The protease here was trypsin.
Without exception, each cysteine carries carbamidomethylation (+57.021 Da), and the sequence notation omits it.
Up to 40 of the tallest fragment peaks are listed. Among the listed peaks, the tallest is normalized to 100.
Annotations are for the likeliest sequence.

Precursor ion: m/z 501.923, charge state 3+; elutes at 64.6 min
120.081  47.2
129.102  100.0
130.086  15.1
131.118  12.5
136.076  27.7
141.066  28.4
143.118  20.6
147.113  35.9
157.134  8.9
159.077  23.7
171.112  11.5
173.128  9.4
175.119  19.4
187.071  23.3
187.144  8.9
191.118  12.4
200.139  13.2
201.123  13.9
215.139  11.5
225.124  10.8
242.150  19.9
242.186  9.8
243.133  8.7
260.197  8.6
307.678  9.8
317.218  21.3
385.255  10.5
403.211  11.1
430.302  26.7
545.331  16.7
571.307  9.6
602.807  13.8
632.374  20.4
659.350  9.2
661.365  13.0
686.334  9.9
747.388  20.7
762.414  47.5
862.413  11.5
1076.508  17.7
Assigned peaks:
129.102 → y1-H2O
130.086 → y1-NH3
147.113 → y1
159.077 → a2
187.071 → b2
242.186 → y2-H2O
260.197 → y2
307.678 → y6-H2O²⁺
317.218 → y3
430.302 → y4
545.331 → y5
602.807 → y11²⁺
659.350 → y12²⁺
747.388 → y7
862.413 → y8
1076.508 → y10
Best match: ADLKDVDDSDLGLK
Confidence in the match: almost certain, 99%
Mods: none
Monoisotopic mass: 1502.7464 Da
Matched intensity: 47%
Observed mass: 1502.747 Da